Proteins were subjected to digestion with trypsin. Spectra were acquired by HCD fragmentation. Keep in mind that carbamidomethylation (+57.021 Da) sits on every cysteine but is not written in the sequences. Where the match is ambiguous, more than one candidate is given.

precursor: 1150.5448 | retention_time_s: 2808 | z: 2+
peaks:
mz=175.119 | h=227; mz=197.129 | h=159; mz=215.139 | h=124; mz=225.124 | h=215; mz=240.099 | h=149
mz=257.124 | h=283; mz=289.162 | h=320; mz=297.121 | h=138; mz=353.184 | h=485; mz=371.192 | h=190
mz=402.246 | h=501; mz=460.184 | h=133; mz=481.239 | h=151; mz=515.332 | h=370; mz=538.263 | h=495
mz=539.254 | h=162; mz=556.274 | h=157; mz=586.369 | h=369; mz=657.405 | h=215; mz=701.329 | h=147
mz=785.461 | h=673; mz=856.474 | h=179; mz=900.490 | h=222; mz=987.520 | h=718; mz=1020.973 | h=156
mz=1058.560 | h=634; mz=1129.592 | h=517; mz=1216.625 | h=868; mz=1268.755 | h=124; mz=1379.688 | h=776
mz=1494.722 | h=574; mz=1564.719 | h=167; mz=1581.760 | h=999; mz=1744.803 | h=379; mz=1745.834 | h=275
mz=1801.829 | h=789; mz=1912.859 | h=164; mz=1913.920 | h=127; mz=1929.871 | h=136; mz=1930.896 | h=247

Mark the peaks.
{"175.119": "y1+", "289.162": "y2+", "402.246": "y3+", "515.332": "y4+", "586.369": "y5+", "657.405": "y6+", "785.461": "y7+", "900.490": "y8+", "987.520": "y9+", "1058.560": "y10+", "1129.592": "y11+", "1216.625": "y12+", "1379.688": "y13+", "1494.722": "y14+", "1581.760": "y15+", "1744.803": "y16+", "1801.829": "y17+", "1929.871": "y18+", "371.192": "b3+", "556.274": "b5+", "1564.719": "y15-NH3+", "1912.859": "y18-NH3+", "1020.973": "y19-NH3++", "225.124": "b2-H2O+", "353.184": "b3-H2O+", "481.239": "b4-H2O+", "538.263": "b5-H2O+", "539.254": "b5-NH3+", "701.329": "b6-H2O+", "215.139": "a2+", "257.124": "internal-QQ"}

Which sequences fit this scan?
  ELQQGYSDYSAASDQAALLNR | almost certain

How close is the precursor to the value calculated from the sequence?
From the calculated m/z, 1150.5431, an error of +1.5 ppm follows.

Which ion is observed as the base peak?
The identity of the m/z 1581.760 peak is y15+: the last 15 residues (SDYSAASDQAALLNR), charge 1+.

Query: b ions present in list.
b3 and b5.

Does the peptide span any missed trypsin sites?
No, none.